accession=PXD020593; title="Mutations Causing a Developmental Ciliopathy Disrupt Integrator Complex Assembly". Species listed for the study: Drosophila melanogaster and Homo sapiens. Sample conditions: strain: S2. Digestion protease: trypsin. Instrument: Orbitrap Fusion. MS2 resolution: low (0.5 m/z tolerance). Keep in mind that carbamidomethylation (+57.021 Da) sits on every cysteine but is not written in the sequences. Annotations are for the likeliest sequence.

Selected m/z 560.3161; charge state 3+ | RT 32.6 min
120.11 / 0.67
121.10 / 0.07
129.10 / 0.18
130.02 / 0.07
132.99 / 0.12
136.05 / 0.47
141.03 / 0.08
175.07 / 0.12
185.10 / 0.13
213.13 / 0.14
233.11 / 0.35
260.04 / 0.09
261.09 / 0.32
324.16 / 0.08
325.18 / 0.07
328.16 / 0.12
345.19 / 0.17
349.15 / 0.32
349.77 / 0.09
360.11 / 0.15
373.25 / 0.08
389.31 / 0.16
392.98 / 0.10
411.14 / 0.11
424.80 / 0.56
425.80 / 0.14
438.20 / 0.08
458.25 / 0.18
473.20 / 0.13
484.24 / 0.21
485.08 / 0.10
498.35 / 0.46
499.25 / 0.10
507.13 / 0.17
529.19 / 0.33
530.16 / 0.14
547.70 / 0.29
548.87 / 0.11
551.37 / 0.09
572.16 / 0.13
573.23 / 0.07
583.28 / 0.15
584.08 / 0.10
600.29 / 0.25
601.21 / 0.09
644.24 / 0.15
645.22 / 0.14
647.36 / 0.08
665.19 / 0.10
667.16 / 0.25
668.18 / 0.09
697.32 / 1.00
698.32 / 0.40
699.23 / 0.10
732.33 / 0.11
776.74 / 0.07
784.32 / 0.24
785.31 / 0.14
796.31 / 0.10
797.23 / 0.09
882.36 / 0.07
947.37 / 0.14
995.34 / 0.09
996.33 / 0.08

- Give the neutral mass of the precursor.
  1677.926 Da = 3 × (m/z − 1.00728).

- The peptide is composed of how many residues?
  Length: 15 residues.

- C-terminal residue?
  Arginine, symbol R.

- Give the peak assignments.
  175.07 [y1]; 345.19 [y3]; 458.25 [y4]; 529.19 [y5]; 600.29 [y6]; 697.32 [y7]; 349.15 [y7++]; 784.32 [y8]; 392.98 [y8++]; 947.37 [y9]; 261.09 [b2]; 360.11 [b3]; 473.20 [b4]; 732.33 [b6]; 583.28 [y6-NH3]; 233.11 [a2]; 120.11 [imm. F]; 136.05 [imm. Y]; 530.16 [y5 13C]; 601.21 [y6 13C]; 698.32 [y7 13C]; 785.31 [y8 13C]

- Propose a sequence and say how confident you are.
  #1 FLVLVCYSPAALAVR: 0.99